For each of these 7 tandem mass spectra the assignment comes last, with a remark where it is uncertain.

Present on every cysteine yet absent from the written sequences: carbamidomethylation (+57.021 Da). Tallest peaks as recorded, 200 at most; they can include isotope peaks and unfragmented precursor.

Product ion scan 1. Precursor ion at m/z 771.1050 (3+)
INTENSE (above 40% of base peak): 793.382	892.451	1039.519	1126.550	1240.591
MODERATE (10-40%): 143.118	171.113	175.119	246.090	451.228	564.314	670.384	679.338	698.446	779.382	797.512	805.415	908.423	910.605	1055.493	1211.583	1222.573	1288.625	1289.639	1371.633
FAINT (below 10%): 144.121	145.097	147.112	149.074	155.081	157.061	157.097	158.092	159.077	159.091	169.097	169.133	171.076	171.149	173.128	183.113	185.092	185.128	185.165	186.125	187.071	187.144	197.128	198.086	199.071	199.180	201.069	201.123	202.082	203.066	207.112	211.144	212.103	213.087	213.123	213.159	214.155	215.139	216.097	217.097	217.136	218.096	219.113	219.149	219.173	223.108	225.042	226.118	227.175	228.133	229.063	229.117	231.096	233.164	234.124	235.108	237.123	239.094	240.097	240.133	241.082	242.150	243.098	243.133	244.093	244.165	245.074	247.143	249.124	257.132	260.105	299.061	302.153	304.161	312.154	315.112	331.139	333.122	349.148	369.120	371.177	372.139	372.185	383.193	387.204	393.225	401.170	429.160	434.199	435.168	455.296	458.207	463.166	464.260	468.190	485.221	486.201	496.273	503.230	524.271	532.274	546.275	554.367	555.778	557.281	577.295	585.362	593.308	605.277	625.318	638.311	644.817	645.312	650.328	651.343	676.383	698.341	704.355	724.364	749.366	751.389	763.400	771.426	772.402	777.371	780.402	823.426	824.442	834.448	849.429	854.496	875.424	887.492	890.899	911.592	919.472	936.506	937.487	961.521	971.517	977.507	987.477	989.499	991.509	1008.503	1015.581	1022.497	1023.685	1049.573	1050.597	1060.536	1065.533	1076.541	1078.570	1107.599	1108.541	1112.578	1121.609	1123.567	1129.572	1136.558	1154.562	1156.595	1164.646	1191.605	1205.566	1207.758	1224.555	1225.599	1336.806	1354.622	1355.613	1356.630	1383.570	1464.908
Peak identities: 147.112 y1, 244.165 a2, 546.275 y5-NH3, 585.362 b5, 644.817 y12(2+), 676.383 y6, 698.446 b6, 797.512 b7, 910.605 b8, 961.521 y9, 1023.685 b9, 1076.541 y10, 1288.625 y12, 1289.639 y12 iso1
Peptide matches: {"K(me)ELSLLVLLPDDGVELSTVEK": "40%"}

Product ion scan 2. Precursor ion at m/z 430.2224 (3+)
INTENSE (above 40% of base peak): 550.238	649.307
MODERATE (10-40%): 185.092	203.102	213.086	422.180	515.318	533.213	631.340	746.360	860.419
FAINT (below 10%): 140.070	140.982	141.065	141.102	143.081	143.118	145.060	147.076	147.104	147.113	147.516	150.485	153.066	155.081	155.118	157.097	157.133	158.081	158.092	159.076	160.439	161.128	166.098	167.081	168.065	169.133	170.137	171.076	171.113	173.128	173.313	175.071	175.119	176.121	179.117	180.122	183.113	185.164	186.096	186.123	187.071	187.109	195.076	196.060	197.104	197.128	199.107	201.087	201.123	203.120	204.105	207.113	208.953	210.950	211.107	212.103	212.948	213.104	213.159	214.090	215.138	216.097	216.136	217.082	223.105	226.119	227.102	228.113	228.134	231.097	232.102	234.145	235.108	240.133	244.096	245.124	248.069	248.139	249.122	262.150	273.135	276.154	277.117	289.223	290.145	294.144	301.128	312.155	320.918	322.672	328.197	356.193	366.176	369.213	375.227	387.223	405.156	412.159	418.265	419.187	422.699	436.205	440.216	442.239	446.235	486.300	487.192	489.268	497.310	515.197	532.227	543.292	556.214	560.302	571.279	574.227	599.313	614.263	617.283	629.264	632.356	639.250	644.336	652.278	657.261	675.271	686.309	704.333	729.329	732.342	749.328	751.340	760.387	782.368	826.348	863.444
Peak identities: 147.113 y1, 201.123 y3-NH3(2+), 244.096 b4(2+), 273.135 a2, 289.223 y2, 301.128 b2, 412.159 b3-H2O, 418.265 y3, 436.205 b8(2+), 487.192 b4, 497.310 y4-H2O, 515.318 y4, 556.214 b5-H2O, 574.227 b5, 657.261 b6-H2O, 675.271 b6
Peptide matches: {"HYEGSTVPEK(me)K": "35%"}

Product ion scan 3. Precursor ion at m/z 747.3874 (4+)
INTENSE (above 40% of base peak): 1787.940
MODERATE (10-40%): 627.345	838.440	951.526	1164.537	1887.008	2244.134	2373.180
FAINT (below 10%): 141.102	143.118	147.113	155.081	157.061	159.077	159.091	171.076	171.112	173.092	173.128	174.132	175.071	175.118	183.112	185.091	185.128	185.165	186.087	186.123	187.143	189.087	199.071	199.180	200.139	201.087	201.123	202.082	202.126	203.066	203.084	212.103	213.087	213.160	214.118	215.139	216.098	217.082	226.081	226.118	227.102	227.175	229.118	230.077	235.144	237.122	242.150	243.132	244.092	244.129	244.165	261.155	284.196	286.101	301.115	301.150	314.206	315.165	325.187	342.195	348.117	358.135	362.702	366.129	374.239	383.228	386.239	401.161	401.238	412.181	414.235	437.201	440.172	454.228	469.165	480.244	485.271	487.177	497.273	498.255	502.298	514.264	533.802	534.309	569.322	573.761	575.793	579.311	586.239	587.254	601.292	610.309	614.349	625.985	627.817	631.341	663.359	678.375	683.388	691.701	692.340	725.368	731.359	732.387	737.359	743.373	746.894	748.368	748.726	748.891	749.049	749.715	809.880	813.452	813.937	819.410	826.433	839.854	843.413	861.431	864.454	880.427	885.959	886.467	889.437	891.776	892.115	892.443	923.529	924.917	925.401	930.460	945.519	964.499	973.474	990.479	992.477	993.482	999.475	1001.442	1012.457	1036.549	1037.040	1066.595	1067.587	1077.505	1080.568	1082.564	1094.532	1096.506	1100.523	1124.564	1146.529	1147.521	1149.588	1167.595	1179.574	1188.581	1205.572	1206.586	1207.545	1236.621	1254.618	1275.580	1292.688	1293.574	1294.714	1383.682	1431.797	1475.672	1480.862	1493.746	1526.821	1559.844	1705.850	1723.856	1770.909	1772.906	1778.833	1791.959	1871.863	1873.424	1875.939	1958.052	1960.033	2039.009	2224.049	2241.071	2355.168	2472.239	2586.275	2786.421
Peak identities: 143.118 int AV-CO, 171.112 int AV, 173.128 a2, 174.132 a2 iso1, 175.118 y1, 183.112 b2-H2O, 186.087 int NA, 186.123 int NV-CO, 199.180 int LL-CO, 200.139 int K(me)G, 201.123 b2, 202.082 int SN, 202.126 b2 iso1, 203.084 int SN iso1, 214.118 int NV, 226.118 int QP, 227.175 int LL, 229.118 int VE, 230.077 int DN, 301.115 int DNA, 301.150 int SNV, 314.206 b3, 315.165 int LSN, 358.135 int GDNA, 383.228 b4-H2O, 401.238 b4, 414.235 int LSNV, 497.273 b5-H2O, 498.255 b5-NH3, 614.349 b6, 725.368 b7-H2O, 885.959 y15-NH3(2+), 886.467 y15-NH3(2+) iso1, 891.776 y24(3+), 892.115 y24(3+) iso1, 892.443 y24(3+) iso2, 1012.457 b10-NH3, 1036.549 y18(2+), 1100.523 b11, 1236.621 y22(2+), 1294.714 y11, 1431.797 y12, 1559.844 y13, 1770.909 y15-NH3, 1787.940 y15, 1887.008 y16, 1958.052 y17, 2244.134 y20, 2355.168 y21-H2O, 2373.180 y21, 2472.239 y22, 2586.275 y23, 2786.421 y25
Peptide matches: {"SLLSNVEGDNAVPMQHNNRPTQPLK(me)GR": "75%", "SLLSNVEGDNAVPMQHNNR(me)PTQPLKGR": "10%"}

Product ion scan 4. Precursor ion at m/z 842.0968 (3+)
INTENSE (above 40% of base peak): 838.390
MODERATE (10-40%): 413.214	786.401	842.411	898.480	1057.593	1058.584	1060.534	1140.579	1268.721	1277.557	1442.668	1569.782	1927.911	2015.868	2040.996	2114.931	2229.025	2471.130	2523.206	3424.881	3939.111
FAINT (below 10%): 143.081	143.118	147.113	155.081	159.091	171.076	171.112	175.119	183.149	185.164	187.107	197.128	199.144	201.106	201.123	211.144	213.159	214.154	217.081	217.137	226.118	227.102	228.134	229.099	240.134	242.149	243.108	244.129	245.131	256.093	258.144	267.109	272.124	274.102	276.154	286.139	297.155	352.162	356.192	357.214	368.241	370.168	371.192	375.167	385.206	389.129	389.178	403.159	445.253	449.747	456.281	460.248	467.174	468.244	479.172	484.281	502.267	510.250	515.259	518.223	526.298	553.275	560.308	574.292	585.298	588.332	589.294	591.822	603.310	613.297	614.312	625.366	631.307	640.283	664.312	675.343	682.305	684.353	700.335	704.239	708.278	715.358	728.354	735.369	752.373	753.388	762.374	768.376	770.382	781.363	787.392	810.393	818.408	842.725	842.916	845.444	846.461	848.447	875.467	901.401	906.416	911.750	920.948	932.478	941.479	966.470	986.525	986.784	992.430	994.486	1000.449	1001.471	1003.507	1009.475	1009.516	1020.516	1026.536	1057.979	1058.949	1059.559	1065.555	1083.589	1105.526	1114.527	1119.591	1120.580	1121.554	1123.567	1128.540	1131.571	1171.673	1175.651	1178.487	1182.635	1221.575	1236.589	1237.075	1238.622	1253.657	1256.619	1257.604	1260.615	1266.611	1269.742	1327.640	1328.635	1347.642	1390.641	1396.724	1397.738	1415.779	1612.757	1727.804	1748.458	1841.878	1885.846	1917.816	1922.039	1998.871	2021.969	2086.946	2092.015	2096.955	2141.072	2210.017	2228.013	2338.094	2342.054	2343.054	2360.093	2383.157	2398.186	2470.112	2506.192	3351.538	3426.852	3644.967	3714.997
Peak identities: 143.118 a2, 147.113 y1, 171.112 b2, 244.129 y2-NH3, 258.144 a3, 286.139 b3, 357.214 a4, 385.206 b4, 456.281 a5, 460.248 y4, 484.281 b5, 589.294 y5, 664.312 y12(2+), 920.948 y17(2+), 1123.567 b22-H2O(2+), 1128.540 y10, 1256.619 y11, 1327.640 y12, 1328.635 y12 iso1, 1396.724 b14, 1397.738 b14 iso1, 1442.668 y13, 1612.757 y15, 1727.804 y16, 1927.911 y18, 2040.996 y19
Peptide matches: {"IGDVVLSIDGIN(deam)AQGMTHLEAQNK": "85%"}
Calculated mass: 2523.2639 Da
Explained intensity: 12%
Backbone bonds with an ion: 15 of 23

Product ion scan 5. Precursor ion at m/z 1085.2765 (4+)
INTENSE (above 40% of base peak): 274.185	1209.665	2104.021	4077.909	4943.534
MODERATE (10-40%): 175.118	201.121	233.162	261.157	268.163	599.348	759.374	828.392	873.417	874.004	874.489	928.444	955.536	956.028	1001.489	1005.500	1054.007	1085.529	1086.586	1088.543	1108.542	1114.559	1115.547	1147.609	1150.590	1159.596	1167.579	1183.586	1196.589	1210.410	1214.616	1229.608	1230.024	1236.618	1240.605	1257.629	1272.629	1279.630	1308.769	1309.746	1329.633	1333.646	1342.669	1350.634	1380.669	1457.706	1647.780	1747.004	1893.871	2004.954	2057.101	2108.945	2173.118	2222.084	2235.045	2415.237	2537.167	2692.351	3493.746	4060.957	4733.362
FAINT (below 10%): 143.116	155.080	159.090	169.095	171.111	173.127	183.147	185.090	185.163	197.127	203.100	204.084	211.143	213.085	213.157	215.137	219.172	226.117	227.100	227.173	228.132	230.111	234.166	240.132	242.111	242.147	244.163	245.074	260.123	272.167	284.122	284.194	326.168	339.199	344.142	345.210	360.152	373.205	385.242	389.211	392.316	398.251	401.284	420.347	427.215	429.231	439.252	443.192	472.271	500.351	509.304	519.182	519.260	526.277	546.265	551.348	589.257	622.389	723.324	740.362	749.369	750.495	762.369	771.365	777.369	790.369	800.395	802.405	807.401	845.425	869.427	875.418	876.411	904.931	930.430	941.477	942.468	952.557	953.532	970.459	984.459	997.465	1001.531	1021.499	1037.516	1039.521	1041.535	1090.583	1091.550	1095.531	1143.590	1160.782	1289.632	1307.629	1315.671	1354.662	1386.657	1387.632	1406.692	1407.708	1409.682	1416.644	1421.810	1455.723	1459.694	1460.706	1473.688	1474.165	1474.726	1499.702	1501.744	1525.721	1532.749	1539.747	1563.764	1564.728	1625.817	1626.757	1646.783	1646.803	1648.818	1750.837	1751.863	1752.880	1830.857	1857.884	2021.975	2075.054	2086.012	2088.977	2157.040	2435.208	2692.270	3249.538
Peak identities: 175.118 y1, 233.162 a2, 234.166 a2 iso1, 261.157 b2, 268.163 int LGP, 274.185 y2, 284.122 int GPE, 326.168 int PID, 339.199 int QPI, 344.142 int VDE, 360.152 int PDF, 389.211 y3, 589.257 int PDFTQ, 599.348 y5, 759.374 y6, 873.417 y7, 984.459 y8-NH3, 1001.489 y8, 1054.007 b18(2+), 1088.543 b9, 1114.559 y9, 1167.579 b10-H2O, 1196.589 y10-NH3, 1240.605 y21(2+), 1342.669 y11, 1457.706 y12, 1532.749 b13, 1539.747 y13-NH3, 1646.803 b14, 1893.871 y16, 2086.012 y18-H2O, 2088.977 b18-H2O, 2104.021 y18, 2235.045 b19, 2692.270 y23, 4060.957 y35-NH3, 4077.909 y35
Peptide matches: {"FLGPEIFFHPEFANPDFTQPISEVVDEVIQNCPIDVR plus a sodium ion in place of a proton (+21.982 Da), site not determined": "40%"}

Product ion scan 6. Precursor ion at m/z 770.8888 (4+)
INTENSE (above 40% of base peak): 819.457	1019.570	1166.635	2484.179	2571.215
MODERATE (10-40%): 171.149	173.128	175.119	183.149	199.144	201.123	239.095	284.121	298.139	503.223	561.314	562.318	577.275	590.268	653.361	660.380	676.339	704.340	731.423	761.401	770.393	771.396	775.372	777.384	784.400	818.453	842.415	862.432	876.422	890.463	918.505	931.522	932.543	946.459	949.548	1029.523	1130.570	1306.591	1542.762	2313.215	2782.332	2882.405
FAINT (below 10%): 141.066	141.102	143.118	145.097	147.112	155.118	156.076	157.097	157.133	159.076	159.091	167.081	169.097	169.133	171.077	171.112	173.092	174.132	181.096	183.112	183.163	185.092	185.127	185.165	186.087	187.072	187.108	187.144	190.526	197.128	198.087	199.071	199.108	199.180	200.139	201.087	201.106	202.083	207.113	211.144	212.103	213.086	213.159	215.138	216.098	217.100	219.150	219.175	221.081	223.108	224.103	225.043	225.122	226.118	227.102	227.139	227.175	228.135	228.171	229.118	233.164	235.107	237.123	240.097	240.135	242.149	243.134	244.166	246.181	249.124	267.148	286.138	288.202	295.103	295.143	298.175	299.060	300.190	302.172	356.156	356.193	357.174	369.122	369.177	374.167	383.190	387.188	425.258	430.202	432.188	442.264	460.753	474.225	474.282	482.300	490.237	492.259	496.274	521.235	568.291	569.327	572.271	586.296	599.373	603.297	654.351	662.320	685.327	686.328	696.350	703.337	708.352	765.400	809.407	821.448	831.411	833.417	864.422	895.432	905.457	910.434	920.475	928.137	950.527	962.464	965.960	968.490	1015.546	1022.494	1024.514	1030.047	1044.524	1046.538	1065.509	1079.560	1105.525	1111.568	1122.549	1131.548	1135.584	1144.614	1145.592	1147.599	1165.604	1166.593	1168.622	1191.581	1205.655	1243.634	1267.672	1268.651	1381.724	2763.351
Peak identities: 159.091 imm. W, 171.149 a2, 175.119 y1, 199.144 b2, 298.175 int VTP, 300.190 b3, 383.190 int SPPT, 490.237 y3, 577.275 y4, 676.339 y5, 777.384 y6, 890.463 y7, 895.432 y24(3+), 1029.523 y9-NH3, 1130.570 y10-NH3, 1147.599 y10, 1243.634 b24-H2O(2+), 2484.179 y22, 2571.215 y23, 2763.351 y25-H2O, 2882.405 y26
Peptide matches: {"VVTPLSPPTNLHLEANPDTGVLTVSWER with a calcium ion in place of two protons (+37.947 Da); the site is not settled": "40%"}

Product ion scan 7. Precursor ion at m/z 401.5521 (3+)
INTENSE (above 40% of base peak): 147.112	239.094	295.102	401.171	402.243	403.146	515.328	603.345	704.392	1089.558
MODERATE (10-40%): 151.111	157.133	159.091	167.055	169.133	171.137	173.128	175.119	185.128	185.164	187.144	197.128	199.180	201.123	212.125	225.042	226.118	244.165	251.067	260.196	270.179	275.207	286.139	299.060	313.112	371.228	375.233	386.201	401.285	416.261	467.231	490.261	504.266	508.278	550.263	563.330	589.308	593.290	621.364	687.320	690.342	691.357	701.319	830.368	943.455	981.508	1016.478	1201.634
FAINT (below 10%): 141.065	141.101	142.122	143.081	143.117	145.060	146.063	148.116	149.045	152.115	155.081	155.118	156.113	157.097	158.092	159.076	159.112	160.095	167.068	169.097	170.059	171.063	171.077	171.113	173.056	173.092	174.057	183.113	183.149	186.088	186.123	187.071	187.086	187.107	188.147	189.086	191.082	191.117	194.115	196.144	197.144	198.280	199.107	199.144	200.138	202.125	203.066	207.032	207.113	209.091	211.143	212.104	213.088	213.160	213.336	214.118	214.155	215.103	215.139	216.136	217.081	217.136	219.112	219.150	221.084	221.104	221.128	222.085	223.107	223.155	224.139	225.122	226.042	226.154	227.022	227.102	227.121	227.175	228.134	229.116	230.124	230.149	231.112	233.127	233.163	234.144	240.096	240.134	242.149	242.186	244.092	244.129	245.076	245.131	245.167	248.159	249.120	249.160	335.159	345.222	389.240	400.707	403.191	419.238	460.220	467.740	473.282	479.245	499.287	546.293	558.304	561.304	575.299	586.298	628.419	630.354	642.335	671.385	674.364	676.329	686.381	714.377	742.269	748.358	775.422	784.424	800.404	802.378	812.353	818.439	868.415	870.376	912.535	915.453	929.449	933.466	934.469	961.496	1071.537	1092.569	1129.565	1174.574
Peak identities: 147.112 y1, 148.116 y1 iso1, 159.091 imm. W, 160.095 imm. W iso1, 242.186 a2, 260.196 y2, 270.179 b2, 371.228 y3-H2O, 389.240 y3, 467.231 y7(2+), 504.266 y4, 690.342 y5, 818.439 y6, 915.453 y7-H2O, 933.466 y7, 934.469 y7 iso1, 943.455 b7, 1071.537 y8-H2O, 1089.558 y8
Peptide matches: {"LK(fo)DKWDELK": "85%"}
Calculated mass: 1201.6343 Da
Explained intensity: 16%
Backbone bonds with an ion: 8 of 8

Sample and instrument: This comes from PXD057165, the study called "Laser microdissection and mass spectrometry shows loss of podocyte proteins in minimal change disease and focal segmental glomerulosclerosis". This sample is of Homo sapiens origin. Protease used: trypsin. Acquisition was done on Q Exactive.